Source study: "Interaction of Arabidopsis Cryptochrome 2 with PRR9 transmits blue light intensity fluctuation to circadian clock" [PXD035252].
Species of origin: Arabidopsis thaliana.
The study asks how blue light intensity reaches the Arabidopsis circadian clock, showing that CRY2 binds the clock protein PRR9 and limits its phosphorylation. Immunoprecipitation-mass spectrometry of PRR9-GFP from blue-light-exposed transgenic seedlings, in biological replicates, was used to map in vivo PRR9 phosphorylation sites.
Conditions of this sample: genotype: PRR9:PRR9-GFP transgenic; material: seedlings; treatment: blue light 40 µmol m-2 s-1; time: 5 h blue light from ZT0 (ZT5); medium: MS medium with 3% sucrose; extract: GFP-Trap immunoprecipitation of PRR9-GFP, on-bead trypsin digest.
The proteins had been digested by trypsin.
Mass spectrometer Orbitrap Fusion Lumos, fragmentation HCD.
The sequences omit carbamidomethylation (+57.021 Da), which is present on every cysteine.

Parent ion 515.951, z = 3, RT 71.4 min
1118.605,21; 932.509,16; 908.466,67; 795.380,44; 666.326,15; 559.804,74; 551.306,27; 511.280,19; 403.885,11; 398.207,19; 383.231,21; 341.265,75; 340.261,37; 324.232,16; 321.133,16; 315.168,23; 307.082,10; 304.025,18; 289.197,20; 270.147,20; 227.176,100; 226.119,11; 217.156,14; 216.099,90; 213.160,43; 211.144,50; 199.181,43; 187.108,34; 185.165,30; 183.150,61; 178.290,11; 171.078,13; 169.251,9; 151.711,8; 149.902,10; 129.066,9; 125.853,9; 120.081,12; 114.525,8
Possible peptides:
* TNVIPIIEDARHPA	very high
Elemental formula: C68H112N20O21 | Monoisotopic mass: 1544.8311 Da | Bond coverage: 9 of 13 | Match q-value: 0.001 | Measured neutral mass: 1544.831 Da | Termini: one end was not made by the enzyme
Identified fragments: 187.108 y2 | 551.306 y5 | 666.326 y6 | 795.380 y7 | 908.466 y8 | 511.280 y9++ | 1118.605 y10 | 559.804 y10++ | 216.099 b2 | 315.168 b3 | 324.232 int. IPI